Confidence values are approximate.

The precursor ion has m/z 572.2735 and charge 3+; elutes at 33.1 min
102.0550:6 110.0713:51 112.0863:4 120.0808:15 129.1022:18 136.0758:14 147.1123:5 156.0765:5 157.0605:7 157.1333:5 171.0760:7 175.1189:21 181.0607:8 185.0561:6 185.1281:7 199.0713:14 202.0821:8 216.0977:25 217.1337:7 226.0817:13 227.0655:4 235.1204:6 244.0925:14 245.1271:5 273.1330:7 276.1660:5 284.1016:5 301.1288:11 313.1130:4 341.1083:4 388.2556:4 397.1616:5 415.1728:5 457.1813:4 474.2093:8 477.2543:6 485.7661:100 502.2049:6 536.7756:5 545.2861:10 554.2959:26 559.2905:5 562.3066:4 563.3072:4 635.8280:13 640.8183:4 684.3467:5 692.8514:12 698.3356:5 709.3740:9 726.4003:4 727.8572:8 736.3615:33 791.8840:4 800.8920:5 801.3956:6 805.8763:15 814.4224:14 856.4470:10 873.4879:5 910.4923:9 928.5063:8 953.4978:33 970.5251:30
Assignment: NESNYHPFFFRTR
Confidence in the match: 99%
PTMs: none; Theoretical neutral mass: 1713.8012 Da; Error: -1.5 ppm; Explained intensity: 74%; Backbone bonds with an ion: 9 of 12; Neutral mass: 1713.799 Da
Peaks accounted for:
102.0550:6 [E immonium] 110.0713:51 [H immonium] 112.0863:4 [R-NH3 immonium] 120.0808:15 [F immonium] 129.1022:18 [unassigned] 136.0758:14 [Y immonium] 147.1123:5 [unassigned] 156.0765:5 [unassigned] 157.0605:7 [unassigned] 157.1333:5 [unassigned] 171.0760:7 [unassigned] 175.1189:21 [y1] 181.0607:8 [unassigned] 185.0561:6 [unassigned] 185.1281:7 [unassigned] 199.0713:14 [unassigned] 202.0821:8 [SN internal] 216.0977:25 [a2] 217.1337:7 [PF-CO internal] 226.0817:13 [b2-H2O] 227.0655:4 [b2-NH3] 235.1204:6 [HP internal] 244.0925:14 [b2] 245.1271:5 [PF internal] 273.1330:7 [YH-CO internal] 276.1660:5 [y2] 284.1016:5 [unassigned] 301.1288:11 [YH internal] 313.1130:4 [b3-H2O] 341.1083:4 [unassigned] 388.2556:4 [unassigned] 397.1616:5 [unassigned] 415.1728:5 [NYH internal] 457.1813:4 [unassigned] 474.2093:8 [unassigned] 477.2543:6 [y7-NH3++] 485.7661:100 [y7++] 502.2049:6 [SNYH internal] 536.7756:5 [unassigned] 545.2861:10 [y8-H2O++] 554.2959:26 [y8++] 559.2905:5 [unassigned] 562.3066:4 [y4-NH3] 563.3072:4 [unassigned] 635.8280:13 [y9++] 640.8183:4 [unassigned] 684.3467:5 [unassigned] 692.8514:12 [y10++] 698.3356:5 [unassigned] 709.3740:9 [y5-NH3] 726.4003:4 [y5] 727.8572:8 [y11-NH3++] 736.3615:33 [y11++] 791.8840:4 [y12-H2O++] 800.8920:5 [y12++] 801.3956:6 [y12++ iso1] 805.8763:15 [unassigned] 814.4224:14 [unassigned] 856.4470:10 [y6-NH3] 873.4879:5 [unassigned] 910.4923:9 [unassigned] 928.5063:8 [unassigned] 953.4978:33 [y7-NH3] 970.5251:30 [y7]

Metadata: Sample conditions: run type: standard. Fragmented using HCD. Source: synthetic peptides.